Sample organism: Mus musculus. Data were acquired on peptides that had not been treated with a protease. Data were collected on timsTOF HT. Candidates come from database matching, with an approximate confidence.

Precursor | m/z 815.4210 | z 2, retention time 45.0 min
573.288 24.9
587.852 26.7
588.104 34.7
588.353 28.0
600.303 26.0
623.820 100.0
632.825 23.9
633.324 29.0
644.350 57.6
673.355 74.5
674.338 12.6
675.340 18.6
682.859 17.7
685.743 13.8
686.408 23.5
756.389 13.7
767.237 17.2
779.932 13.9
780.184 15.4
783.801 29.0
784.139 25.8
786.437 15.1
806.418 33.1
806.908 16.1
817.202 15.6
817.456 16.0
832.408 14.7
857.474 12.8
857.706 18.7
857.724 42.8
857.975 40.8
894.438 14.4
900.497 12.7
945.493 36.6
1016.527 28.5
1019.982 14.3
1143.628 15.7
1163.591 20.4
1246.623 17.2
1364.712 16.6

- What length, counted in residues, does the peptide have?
  The peptide has 15 residues.

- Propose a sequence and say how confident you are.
  SEDKITGTLAFTVFT
Posterior probability: 99%

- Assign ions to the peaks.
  {"b5": 573.288, "b12-18^2": 623.820, "b12^2": 632.825, "b12^2 iso1": 633.324, "b13-18^2": 673.355, "b6": 674.338, "prec-18^2": 806.418, "prec-17^2": 806.908, "b8": 832.408, "b9": 945.493, "b10": 1016.527, "b11": 1163.591, "b12-18": 1246.623}

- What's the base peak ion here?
  Ion: b12-18^2. m/z: 623.820. Corresponds to the first 12 residues (SEDKITGTLAFT), charge 2+ after loss of water.

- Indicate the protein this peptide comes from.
  Solute carrier family 2, facilitated glucose transporter member 2 (Slc2a2, P14246), residues 2 to 16.